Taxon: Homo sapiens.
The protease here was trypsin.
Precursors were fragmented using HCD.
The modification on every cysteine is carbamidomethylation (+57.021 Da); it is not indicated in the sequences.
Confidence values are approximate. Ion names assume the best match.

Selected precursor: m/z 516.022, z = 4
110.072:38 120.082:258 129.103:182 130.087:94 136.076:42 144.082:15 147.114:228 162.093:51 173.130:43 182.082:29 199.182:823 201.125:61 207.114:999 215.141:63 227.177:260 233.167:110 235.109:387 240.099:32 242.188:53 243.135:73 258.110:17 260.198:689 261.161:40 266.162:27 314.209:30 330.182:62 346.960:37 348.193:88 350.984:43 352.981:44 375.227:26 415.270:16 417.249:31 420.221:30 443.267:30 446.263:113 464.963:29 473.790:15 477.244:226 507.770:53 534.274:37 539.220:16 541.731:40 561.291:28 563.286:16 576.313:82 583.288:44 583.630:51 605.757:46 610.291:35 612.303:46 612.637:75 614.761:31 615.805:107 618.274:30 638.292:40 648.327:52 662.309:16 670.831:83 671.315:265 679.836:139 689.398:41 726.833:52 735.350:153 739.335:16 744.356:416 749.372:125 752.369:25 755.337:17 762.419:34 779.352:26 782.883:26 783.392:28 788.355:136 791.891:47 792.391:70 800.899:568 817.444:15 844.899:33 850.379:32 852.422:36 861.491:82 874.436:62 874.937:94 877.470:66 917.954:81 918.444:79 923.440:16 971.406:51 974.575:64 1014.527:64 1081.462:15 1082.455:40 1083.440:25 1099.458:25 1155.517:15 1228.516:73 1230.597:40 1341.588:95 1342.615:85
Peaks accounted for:
147.114 y1 +K
260.198 y2 +I
375.227 y3 +D
446.263 y4 +A
561.291 y5 +D
648.327 y6 +S
749.372 y7 +T
877.470 y8 +K
1014.527 y9 +H
507.770 y9++
1230.597 y11 +SE
615.805 y11++
679.836 y12++ +Q
744.356 y13++ +E
800.899 y14++ +L
534.274 y14+++
874.436 y15++ +F
583.288 y15+++
917.954 y16++ +S
612.303 y16+++
227.177 b2 +LL
314.209 b3 +S
129.103 y1-H2O
130.087 y1-NH3
242.188 y2-H2O
563.286 y10-H2O++
670.831 y12-H2O++
671.315 y12-NH3++
735.350 y13-H2O++
791.891 y14-H2O++
792.391 y14-NH3++
443.267 b4-H2O
199.182 a2
173.130 int(LS-CO)
201.125 int(LS)
207.114 int(SF-CO)
215.141 int(LE-CO)
233.167 int(FL-CO)
235.109 int(SF)
240.099 int(EQ-H2O)
243.135 int(LE)
258.110 int(EQ)
261.161 int(FL)
266.162 int(HK)
330.182 int(LSF-H2O)
348.193 int(LSF)
110.072 imm(H)
120.082 imm(F)
612.637 y16+++ isotope
874.937 y15++ isotope
Hits:
* LLSFLEQSEHKTSDADIK [secure]
Mods: none
Molecular formula: C90H145N23O32
Intensity explained: 78%
Source protein: BRCA1-A complex subunit RAP80 (UIMC1, Q96RL1)
Neutral mass: 2060.059 Da